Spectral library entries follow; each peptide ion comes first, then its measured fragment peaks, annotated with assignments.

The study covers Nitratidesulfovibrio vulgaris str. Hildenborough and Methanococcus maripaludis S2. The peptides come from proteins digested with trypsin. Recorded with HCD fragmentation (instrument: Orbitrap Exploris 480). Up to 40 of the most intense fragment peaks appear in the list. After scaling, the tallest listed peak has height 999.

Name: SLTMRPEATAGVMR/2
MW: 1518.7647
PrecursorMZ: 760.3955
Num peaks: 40
129.103 170
147.114 113
173.129 133 a2
175.120 423 y1
201.124 107 b2
282.182 296
289.133 165 y2-NH3
302.172 136 b3
310.178 110
339.203 174
367.199 352
367.271 111
372.172 144
395.267 105
452.289 158
474.271 107
480.284 399
502.269 281
551.322 175
587.359 264
589.314 302 b5
615.352 252
633.365 108
648.374 724
650.842 108
651.825 106 y12-NH3++
696.291 190
705.372 240 y7
738.382 444
743.458 292
745.388 101
751.389 440 precursor-H2O++
815.410 177 b7
931.471 999 y9
1059.516 141
1070.541 133 y10-NH3
1115.558 255 b11
1214.619 213 b12
1317.660 133
1345.667 237 b13
Probability correct: 99%